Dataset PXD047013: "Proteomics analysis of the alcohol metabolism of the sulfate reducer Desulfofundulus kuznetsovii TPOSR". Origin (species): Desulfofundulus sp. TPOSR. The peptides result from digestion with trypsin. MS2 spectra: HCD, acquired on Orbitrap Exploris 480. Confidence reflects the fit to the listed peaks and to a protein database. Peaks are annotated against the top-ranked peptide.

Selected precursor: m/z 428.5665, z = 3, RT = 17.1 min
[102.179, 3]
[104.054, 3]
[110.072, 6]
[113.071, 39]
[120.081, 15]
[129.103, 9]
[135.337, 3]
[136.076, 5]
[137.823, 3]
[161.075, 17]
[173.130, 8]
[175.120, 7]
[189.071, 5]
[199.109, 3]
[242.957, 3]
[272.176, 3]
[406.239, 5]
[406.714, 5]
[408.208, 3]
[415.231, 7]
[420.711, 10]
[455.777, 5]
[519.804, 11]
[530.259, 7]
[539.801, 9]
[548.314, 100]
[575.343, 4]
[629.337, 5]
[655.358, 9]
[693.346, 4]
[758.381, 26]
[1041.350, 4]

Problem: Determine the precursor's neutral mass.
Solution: Using (m/z − 1.00728) × 3, the mass is 1282.678 Da.

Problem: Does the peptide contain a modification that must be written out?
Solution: No modifications to list.

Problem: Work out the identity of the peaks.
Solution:
mz,ion
175.120,y1+
272.176,y2+
575.343,y4+
406.239,y6++
455.777,y7++
519.804,y9++
548.314,y10++
189.071,b2+
539.801,y10-NH3++
161.075,a2+
104.054,imm(M)
110.072,imm(H)
120.081,imm(F)

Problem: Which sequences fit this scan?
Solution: GMGGAVHVFRPR (99%)

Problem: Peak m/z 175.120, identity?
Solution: The peak at m/z 175.120 is y1+: the last residue (R), charge 1+.

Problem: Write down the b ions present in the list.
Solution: b2.